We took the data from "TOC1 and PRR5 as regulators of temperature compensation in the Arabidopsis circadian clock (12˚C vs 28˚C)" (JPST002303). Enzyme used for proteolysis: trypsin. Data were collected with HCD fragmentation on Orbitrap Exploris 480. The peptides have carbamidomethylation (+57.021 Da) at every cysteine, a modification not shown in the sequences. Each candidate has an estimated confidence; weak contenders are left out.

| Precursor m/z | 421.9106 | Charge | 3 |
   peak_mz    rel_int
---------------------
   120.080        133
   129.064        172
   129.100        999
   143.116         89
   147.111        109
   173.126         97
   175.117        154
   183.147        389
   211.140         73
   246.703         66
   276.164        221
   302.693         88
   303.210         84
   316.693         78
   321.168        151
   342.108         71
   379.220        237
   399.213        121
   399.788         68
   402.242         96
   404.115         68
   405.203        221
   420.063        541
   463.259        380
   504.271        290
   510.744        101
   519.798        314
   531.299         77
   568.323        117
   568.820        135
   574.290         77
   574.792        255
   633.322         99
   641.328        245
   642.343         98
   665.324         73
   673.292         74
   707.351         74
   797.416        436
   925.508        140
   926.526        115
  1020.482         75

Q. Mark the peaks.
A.
y1	175.117
y2	276.164
y3	405.203
y4	504.271
y5	641.328
y5^2	321.168
y7	797.416
y7^2	399.213
y8	925.508
y8^2	463.259
y9^2	519.798
y10^2	568.323
y10^3	379.220
b2	129.064
y10^2 isotope	568.820

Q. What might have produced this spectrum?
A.
  GAPLKGVHVETR (0.99)